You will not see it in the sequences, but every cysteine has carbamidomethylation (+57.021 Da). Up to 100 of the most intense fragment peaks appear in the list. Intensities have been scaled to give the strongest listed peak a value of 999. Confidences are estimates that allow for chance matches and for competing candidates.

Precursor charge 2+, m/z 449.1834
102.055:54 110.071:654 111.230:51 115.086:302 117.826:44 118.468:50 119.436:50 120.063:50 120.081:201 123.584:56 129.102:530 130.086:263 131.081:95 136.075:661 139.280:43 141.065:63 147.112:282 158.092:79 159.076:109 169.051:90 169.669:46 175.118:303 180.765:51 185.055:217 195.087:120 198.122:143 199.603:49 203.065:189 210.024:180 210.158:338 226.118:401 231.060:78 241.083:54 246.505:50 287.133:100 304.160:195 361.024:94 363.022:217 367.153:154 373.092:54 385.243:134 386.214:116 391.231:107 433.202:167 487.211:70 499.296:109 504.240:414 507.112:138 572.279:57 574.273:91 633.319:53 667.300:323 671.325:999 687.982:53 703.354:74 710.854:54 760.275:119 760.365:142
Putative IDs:
  DDYAEER (99%)
Modifications: none
Intensity explained: 26%
Bond coverage: 5 of 6
Protein: Succinate dehydrogenase [ubiquinone] iron-sulfur subunit, mitochondrial (LOC116303256, A0A6P8IP57)
Measured neutral mass: 896.352 Da
Annotated peaks: immonium E = 102.055, immonium Y = 136.075, y1-NH3 = 158.092, y1 = 175.118, a2 = 203.065, b2 = 231.060, y2-NH3 = 287.133, y2 = 304.160, y3 = 433.202, y4-NH3 = 487.211, y4 = 504.240, y5 = 667.300

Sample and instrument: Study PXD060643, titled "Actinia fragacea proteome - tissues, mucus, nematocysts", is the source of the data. Derived from Actinia fragacea. Proteins were subjected to digestion with trypsin. MS/MS acquired on Q Exactive HF.